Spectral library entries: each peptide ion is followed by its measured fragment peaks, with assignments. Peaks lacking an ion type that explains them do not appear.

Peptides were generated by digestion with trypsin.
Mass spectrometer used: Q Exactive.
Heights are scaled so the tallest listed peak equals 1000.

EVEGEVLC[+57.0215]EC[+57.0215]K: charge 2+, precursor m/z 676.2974
102.055   408 <a1>
129.102   410 <y1-H2O>
201.123   1000 <a2>
211.107   290 <b2-H2O>
229.117   252 <b2>
298.104   196 <EGE-H2O internal>
307.143   392 <y2>
316.114   135 <EGE internal>
397.172   173 <b4-H2O>
418.176   208 <y3-H2O>
596.217   612 <y4>
709.300   641 <y5>
808.368   363 <y6>
994.432   353 <y8>
1123.476   238 <y9>
Est. probability: 0.99

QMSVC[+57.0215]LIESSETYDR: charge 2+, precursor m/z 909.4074
136.075   260 <immonium Y>
175.119   503 <y1>
232.112   117 <a2>
242.096   143 <b2-H2O>
246.129   116 <C[+57.0215]L-CO internal>
260.107   197 <b2>
274.120   139 <C[+57.0215]L internal>
329.127   274 <b3-H2O>
347.138   162 <b3>
428.196   115 <b4-H2O>
554.257   194 <y4>
589.211   103 <b5-NH3>
770.328   190 <y6>
857.363   567 <y7>
968.396   136 <y8-H2O>
986.406   1000 <y8>
1099.491   934 <y9>
1212.573   566 <y10>
1354.587   106 <y11-H2O>
1372.606   989 <y11>
1471.672   281 <y12>
1558.706   595 <y13>
Est. probability: 0.99

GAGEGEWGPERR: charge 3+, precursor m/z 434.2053
101.071   506 <a2>
102.055   107 <immonium E>
175.119   374 <y1>
187.072   153 <GE internal>
331.220   81 <y2>
597.310   149 <y5-NH3>
614.337   104 <y5>
783.393   82 <y6-NH3>
800.416   276 <y6>
986.481   521 <y8>
1115.521   128 <y9>
1172.545   1000 <y10>
Est. probability: 0.99

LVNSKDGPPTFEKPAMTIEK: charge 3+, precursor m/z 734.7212
185.165   532 <a2>
213.160   237 <b2>
258.144   175 <y2-H2O>
276.155   110 <y2>
744.893   133 <y13^2>
789.417   1000 <y7>
917.508   167 <y8>
1046.556   134 <y9>
1193.622   108 <y10>
1391.727   148 <y12>
1545.794   279 <y14>
1660.822   212 <y15>
1972.978   152 <y18-NH3>
1989.995   107 <y18>
Est. probability: 0.99